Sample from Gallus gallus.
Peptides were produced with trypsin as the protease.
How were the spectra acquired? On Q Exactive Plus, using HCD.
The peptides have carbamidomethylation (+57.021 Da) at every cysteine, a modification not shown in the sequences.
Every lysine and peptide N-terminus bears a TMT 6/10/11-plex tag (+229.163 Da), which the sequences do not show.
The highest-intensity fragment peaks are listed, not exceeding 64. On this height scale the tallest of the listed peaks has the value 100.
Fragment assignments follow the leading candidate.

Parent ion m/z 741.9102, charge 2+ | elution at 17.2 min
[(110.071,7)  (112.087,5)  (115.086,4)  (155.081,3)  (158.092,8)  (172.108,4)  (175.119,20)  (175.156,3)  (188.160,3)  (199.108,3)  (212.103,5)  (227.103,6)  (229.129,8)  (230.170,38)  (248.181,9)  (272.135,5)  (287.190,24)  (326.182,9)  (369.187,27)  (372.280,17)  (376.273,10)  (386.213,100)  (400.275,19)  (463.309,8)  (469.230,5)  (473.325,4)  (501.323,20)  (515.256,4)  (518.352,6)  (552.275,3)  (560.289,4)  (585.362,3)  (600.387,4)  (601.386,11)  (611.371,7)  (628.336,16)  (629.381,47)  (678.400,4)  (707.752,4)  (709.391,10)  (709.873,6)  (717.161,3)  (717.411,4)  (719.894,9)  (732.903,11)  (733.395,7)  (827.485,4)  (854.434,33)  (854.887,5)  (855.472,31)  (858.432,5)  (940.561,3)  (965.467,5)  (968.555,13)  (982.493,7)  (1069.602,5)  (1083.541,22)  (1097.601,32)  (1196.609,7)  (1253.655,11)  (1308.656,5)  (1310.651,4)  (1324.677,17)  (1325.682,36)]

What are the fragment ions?
y(1) +R (175.119), y(4) +PGG (386.213), y(5) +E (515.256), y(6) +I (628.336), y(8) +PE (854.434), y(9) +Q (982.493), y(10) +T (1083.541), b(1) +G (287.190), b(2) +I (400.275), b(3) +T (501.323), b(4) +Q (629.381), b(6) +PE (855.472), b(7) +I (968.555), b(8) +E (1097.601), y(1)-NH3 (158.092), y(3)-NH3 (272.135), y(4)-NH3 (369.187), y(9)-NH3 (965.467), b(4)-H2O (611.371), a(2) (372.280), a(3) (473.325), a(4) (601.386), a(6) (827.485), a(7) (940.561), a(8) (1069.602), p-H2O++ (732.903), p-NH3++ (733.395), int(PG) (155.081), int(PE-CO) (199.108), int(PGG) (212.103), int(PE) (227.103), int(PEIE) (469.230), Imm-R-NH3 (112.087), cleaved tag (230.170)

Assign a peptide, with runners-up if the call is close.
#1 GITQPEIEPGGR | 0.99

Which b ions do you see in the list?
b1, b2, b3, b4, b6, b7 and b8.

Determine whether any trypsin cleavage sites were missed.
Zero.

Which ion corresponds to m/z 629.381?
At m/z 629.381: b(4), corresponding to the first 4 residues (GITQ), charge 1+.